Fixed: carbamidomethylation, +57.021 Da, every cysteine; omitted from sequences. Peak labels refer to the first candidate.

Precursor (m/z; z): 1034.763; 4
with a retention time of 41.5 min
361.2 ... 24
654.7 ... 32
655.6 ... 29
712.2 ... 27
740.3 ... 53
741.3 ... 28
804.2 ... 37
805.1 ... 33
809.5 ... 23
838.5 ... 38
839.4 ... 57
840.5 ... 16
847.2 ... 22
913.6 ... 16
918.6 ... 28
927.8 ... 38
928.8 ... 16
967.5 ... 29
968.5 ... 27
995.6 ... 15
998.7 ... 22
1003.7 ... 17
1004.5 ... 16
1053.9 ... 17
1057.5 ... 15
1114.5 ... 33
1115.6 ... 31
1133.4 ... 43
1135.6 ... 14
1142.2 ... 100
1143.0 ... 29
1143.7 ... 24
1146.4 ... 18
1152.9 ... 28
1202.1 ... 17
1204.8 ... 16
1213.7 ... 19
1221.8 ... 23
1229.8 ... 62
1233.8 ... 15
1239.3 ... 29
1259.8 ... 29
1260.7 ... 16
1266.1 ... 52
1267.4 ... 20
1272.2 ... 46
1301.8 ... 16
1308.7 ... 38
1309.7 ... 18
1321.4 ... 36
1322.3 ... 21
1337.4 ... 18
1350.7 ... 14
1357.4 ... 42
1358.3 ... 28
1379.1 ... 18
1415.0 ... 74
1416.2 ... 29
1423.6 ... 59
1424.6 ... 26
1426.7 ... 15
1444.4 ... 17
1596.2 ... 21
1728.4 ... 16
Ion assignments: 361.2 (y(3)) | 740.3 (y(6)) | 839.4 (y(7)) | 967.5 (y(8)) | 1114.5 (y(9)) | 1308.7 (y(11)) | 654.7 (y(11)^2) | 1423.6 (y(12)) | 1142.2 (y(20)^2) | 1266.1 (y(22)^2) | 1239.3 (y(32)^3) | 1272.2 (y(33)^3) | 838.5 (b(7)) | 1135.6 (b(10)) | 1350.7 (b(12)) | 804.2 (b(14)^2) | 927.8 (b(16)^2) | 1357.4 (b(24)^2) | 1415.0 (b(25)^2) | 1321.4 (b(35)^3) | 741.3 (y(6)+i) | 840.5 (y(7)+i) | 1309.7 (y(11)+i) | 1424.6 (y(12)+i)
Candidates:
  KGHVLFRPTVSQQQSCPTCSTSLLN[Deamidated]GHFKVTYDVSR, probability 85%
Calculated monoisotopic mass: 4135.0368 Da | Intensity explained: 51% | Cleavages seen: 15 of 35 | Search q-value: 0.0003 | Observed mass: 4135.023 Da | Residues the ladder does not order: K1-H3, L5-R7, P8-V10, S11-Q12, S15-C16, P17-L24, G26-H27, T31-D33, V34-S35

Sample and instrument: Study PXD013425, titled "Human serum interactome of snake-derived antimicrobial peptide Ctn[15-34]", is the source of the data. This sample is of Homo sapiens origin. Proteins were cut into peptides with trypsin. Run on LTQ Orbitrap Velos, fragmented with CID. Fragment masses are of low resolution, good to about 0.5 m/z.